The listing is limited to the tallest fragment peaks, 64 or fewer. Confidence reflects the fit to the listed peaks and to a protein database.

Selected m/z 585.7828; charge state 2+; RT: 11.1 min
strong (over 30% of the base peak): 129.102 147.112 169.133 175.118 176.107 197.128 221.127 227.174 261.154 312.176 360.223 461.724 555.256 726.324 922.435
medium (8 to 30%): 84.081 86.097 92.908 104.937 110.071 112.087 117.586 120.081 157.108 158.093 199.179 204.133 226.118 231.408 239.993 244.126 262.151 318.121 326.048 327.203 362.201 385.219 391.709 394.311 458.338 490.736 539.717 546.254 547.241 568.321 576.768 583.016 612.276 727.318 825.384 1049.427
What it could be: {"FTPVNGQDHR": "almost certain"}
Calculated mass: 1169.5578 Da
Explained intensity: 40%
Backbone bonds with an ion: 7 of 9
Order taken from the database: F1-T2, Q7-D8
Fragment annotation:
imm. H	110.07
imm. R-NH3	112.09
imm. F	120.08
y1-H2O	157.11
y1-NH3	158.09
y1	175.12
a2	221.13
y2	312.18
y8 2+	461.72
y4	555.26
p-H2O 2+	576.77
y5	612.28
y6	726.32
y7	825.38
y8	922.44

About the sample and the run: The biological material was derived from Nitrospira moscoviensis. Sample conditions: run type: fraction series; strain: M-1; genome: NZ_CP011801.1; material: cells; medium: NOB mineral salts medium with nitrite; setting: membrane bioreactor, steady state; extract: soluble protein fraction, high pH reversed-phase fractionated; fraction: high pH fraction 3. Digested with trypsin. The instrument in this experiment was Q Exactive.